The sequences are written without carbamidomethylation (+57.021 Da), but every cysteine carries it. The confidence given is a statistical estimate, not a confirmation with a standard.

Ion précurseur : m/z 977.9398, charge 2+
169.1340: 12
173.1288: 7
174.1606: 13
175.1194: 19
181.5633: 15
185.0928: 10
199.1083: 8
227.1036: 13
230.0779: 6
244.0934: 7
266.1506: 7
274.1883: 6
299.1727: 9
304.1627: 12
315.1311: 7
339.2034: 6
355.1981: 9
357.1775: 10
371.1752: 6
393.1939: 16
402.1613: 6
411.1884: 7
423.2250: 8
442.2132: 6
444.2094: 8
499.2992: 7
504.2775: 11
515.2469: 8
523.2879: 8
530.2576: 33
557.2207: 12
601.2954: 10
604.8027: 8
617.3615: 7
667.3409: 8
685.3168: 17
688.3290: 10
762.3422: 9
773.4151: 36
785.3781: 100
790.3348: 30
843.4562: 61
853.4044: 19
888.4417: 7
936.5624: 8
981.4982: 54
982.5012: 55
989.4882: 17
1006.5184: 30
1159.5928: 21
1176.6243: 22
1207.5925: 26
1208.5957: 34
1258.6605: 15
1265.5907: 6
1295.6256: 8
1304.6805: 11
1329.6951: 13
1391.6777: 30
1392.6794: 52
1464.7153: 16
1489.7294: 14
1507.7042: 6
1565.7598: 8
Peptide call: NDCTCQK[+42.0106]YPEITEVR, very high, 99%
Modifications: acetylation on K7
Theoretical neutral mass: 1953.8561 Da
Precursor error: +4.6 ppm
Explained intensity: 22%
Source protein: Phosphomevalonate kinase (ERG8, P24521)
Protein's organism: Saccharomyces cerevisiae
Stretches of unproven order: N1-D2, P9-E10, T12-E13
Marked peaks:
y1+ 175.1194
b2+ 230.0779
y2+ 274.1883
y4+ 504.2775
y5+ 617.3615
y7+ 843.4562
y8-NH3+ 989.4882
y8+ 1006.5184
y9-NH3+ 1159.5928
y9+ 1176.6243
y10+ 1304.6805
y11+ 1464.7153
y12+ 1565.7598

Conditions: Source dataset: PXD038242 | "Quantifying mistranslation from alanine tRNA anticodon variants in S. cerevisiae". Sample organism: Saccharomyces cerevisiae. Bead-beating lysis, reduction/alkylation, LysC digestion (or Sulfo-NHS acetylation plus trypsin for Lys variants), C18 stage-tip desalting; C18 nanoLC 95-min gradient, Orbitrap Eclipse data-dependent HCD MS/MS. Sample details: material: cells; medium: medium lacking leucine and uracil. The digest was prepared with trypsin. Spectra were recorded on Orbitrap Eclipse using HCD fragmentation.